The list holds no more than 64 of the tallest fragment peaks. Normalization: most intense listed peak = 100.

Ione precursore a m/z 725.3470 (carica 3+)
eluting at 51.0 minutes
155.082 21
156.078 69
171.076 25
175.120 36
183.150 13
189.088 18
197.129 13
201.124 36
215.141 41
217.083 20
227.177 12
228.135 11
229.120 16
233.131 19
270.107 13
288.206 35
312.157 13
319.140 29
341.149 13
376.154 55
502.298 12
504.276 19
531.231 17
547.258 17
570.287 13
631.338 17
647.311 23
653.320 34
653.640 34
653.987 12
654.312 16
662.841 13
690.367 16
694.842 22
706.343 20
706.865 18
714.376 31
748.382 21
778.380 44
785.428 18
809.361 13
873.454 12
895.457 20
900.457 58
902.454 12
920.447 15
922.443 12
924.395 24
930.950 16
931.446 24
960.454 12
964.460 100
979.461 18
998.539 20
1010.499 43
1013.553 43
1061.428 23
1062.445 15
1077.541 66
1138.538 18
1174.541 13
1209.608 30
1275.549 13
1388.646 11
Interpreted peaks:
y(1) +H	156.078
y(2) +Y	319.140
y(4) +VE	547.258
y(6) +FD	809.361
y(8) +HD	1061.428
y(10) +TI	1275.549
y(11) +L	1388.646
y(16)++	930.950
y(17)++ +P	979.461
y(17)+++	653.320
b(2) +TD	217.083
y(16)-NH3++	922.443
a(2)	189.088
y(16)++ 13C	931.446
Candidate sequences:
1. TDPGSSIQLTIHDFDVEYH [0.99]
Chemical formula: C96H140N24O34 | Calculated mass: 2172.9964 Da | Explained intensity: 20% | Cleavages seen: 9 of 18 | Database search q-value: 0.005 | Protein: Cubilin (CUBN, O60494) | Location: 1423-1441 | Measured neutral mass: 2173.019 Da | Specificity: one end was not made by the enzyme

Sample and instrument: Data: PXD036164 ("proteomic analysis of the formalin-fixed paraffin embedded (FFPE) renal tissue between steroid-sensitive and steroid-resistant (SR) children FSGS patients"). Sample species: Homo sapiens. Sample details: material: kidney biopsy, formalin-fixed paraffin-embedded; clinical group: focal segmental glomerulosclerosis (children). Digestion was done with trypsin. The fragmentation method was HCD, and the measurements were made on Q Exactive HF.